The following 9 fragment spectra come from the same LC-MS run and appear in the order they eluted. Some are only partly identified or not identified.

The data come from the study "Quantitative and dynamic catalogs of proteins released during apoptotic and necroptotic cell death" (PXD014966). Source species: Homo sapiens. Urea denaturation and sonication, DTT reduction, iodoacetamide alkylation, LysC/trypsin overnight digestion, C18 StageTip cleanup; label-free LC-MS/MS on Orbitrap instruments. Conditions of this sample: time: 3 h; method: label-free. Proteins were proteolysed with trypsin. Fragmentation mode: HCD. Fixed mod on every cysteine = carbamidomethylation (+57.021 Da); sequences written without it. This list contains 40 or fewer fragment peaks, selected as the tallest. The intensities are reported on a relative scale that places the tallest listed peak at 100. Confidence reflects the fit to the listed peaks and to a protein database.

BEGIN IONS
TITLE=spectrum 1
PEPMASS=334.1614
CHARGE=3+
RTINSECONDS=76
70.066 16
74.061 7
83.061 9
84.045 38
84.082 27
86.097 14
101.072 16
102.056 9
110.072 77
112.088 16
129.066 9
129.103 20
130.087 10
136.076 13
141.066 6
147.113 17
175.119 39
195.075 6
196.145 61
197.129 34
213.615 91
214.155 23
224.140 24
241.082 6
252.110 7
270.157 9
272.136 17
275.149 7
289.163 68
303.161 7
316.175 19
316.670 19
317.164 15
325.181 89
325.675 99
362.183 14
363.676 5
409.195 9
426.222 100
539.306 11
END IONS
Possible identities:
  QEQETTHK (60%)
Explained peaks:
147.113 y1
74.061 y1++
129.103 y1-H2O
130.087 y1-NH3
363.676 y6-NH3++
241.082 b2-NH3
101.072 a1
84.045 imm E-H2O
84.082 imm K-NH3
102.056 imm E
110.072 imm H

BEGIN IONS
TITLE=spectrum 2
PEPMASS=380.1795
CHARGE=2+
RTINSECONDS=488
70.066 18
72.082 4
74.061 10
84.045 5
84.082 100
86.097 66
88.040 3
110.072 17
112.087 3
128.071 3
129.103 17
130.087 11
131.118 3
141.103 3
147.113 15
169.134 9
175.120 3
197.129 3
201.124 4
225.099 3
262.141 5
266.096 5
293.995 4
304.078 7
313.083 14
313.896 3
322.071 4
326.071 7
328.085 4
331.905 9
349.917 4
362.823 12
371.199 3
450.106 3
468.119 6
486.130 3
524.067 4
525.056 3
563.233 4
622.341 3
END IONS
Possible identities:
  VPGDEDK (80%)
Explained peaks:
147.113 y1
262.141 y2
563.233 y5
197.129 b2
129.103 y1-H2O
130.087 y1-NH3
169.134 a2
70.066 imm P
72.082 imm V
84.045 imm E-H2O
84.082 imm K-NH3
88.040 imm D

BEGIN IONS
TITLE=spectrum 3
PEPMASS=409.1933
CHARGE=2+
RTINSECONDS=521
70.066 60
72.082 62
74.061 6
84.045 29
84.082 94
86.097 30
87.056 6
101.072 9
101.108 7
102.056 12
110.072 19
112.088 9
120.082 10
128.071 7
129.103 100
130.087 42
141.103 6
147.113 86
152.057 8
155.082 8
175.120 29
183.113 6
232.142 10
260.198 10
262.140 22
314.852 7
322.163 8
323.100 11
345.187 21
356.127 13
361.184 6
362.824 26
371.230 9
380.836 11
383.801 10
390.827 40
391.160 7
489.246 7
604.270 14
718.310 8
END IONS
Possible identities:
  VNDQEGR (99%)
Explained peaks:
175.120 y1
232.142 y2
361.184 y3
489.246 y4
604.270 y5
718.310 y6
72.082 imm V
84.045 imm E-H2O
87.056 imm N
101.072 imm Q
102.056 imm E
112.088 imm R-NH3

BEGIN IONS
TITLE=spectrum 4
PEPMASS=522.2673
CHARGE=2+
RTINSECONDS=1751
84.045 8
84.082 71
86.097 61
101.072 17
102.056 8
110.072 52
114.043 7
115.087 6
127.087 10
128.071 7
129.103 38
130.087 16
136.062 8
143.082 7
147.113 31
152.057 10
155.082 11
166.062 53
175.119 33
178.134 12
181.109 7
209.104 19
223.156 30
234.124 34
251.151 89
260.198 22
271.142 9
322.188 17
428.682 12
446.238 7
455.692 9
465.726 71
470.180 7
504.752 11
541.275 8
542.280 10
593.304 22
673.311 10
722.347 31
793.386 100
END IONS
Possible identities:
  LHAEFAAER (99%)
Explained peaks:
175.119 y1
446.238 y4
593.304 y5
722.347 y6
793.386 y7
465.726 y8++
251.151 b2
322.188 b3
223.156 a2
115.087 int(AA-CO)
143.082 int(AA)
181.109 int(HA-CO)
209.104 int(HA)
84.045 imm E-H2O
86.097 imm L/I
102.056 imm E
110.072 imm H

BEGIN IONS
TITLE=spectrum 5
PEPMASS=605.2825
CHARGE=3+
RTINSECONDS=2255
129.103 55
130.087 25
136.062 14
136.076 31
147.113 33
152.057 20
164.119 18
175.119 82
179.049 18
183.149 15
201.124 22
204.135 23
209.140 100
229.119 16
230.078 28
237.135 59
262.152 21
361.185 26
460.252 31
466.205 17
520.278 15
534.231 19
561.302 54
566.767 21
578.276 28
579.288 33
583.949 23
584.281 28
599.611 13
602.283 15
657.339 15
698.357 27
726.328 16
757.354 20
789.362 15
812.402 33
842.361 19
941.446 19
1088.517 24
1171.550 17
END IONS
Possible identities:
  HVDNIM(ox)FENHTVADR (99%)
Explained peaks:
175.119 y1
361.185 y3
460.252 y4
561.302 y5
698.357 y6
812.402 y7
941.446 y8
1088.517 y9
789.362 y13++
237.135 b2
466.205 b4
579.288 b5
726.328 b6
1171.550 y10-CH4SO
757.354 y13-CH4SO++
209.140 a2
583.949 p-CH4SO+++
599.611 p-NH3+++
201.124 int(TV)
230.078 int(DN)
584.281 p-CH4SO+++ M+1

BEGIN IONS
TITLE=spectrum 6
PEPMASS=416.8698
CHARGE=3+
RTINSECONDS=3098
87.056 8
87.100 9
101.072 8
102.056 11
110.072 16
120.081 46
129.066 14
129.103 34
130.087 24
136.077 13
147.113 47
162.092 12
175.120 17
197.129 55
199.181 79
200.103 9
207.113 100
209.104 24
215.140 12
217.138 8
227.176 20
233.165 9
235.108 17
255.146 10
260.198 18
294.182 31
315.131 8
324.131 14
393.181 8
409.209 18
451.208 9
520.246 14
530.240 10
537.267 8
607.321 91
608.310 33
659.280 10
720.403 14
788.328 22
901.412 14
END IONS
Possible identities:
  SFILEEHMDK (99%)
Explained peaks:
147.113 y1
393.181 y3
530.240 y4
659.280 y5
788.328 y6
901.412 y7
451.208 y7++
235.108 b2
129.103 y1-H2O
130.087 y1-NH3
207.113 a2
102.056 imm E
110.072 imm H
120.081 imm F

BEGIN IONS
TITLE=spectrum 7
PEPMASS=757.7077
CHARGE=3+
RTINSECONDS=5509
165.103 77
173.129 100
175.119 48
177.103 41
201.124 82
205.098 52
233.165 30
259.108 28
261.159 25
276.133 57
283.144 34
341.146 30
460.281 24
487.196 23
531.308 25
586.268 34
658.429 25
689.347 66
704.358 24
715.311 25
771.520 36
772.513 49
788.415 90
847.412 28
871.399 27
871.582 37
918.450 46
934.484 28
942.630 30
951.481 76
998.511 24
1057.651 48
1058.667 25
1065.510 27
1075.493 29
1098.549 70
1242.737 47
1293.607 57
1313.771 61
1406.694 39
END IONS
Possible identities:
  FQESLFIINNFANSDRPMK (90%)
Explained peaks:
531.308 y4
847.412 y7
918.450 y8
1065.510 y9
1293.607 y11
1406.694 y12
998.511 y17++
276.133 b2
259.108 b2-NH3

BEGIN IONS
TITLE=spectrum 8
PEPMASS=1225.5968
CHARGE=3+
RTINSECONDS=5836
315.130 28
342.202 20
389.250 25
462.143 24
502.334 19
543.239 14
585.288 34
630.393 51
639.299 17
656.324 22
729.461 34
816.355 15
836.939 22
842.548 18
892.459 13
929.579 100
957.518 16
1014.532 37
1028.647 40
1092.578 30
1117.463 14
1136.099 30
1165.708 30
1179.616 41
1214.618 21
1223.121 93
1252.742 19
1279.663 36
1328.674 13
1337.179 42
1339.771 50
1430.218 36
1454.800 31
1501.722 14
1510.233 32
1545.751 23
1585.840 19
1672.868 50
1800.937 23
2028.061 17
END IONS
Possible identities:
  DLINEACWDISSSGVNLQSMDSSHVSLVQLTLR (99%)
Explained peaks:
389.250 y3
502.334 y4
630.393 y5
729.461 y6
842.548 y7
929.579 y8
1028.647 y9
1165.708 y10
1252.742 y11
1339.771 y12
1454.800 y13
1585.840 y14
1672.868 y15
836.939 y15++
1800.937 y16
957.518 y17++
2028.061 y18
1014.532 y18++
1092.578 y20++
1136.099 y21++
1179.616 y22++
1223.121 y23++
1279.663 y24++
1337.179 y25++
1430.218 y26++
1510.233 y27++
1545.751 y28++
342.202 b3
585.288 b5
656.324 b6
816.355 b7
1117.463 b9
892.459 y16-NH3++
1214.618 y23-NH3++
1328.674 y25-NH3++
1501.722 y27-NH3++
639.299 b6-NH3
315.130 int(NEA)
462.143 int(CWD)

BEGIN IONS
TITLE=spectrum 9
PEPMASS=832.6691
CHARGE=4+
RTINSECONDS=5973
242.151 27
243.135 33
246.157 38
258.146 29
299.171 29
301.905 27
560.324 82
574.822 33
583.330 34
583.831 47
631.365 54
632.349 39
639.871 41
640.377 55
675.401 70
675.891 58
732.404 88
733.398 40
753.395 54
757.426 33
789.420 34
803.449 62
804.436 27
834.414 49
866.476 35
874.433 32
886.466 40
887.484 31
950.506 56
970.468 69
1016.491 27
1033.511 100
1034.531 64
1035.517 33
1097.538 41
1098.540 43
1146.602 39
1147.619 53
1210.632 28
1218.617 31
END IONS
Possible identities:
  GTQACITAASAVSGIIADLDTTIM(ox)FATAGTLNR (60%)
Explained peaks:
560.324 y5
631.365 y6
732.404 y7
803.449 y8
950.506 y9
1097.538 y10
1210.632 y11
1218.617 y24-H2O++
258.146 int(SAV)
1098.540 y10 M+1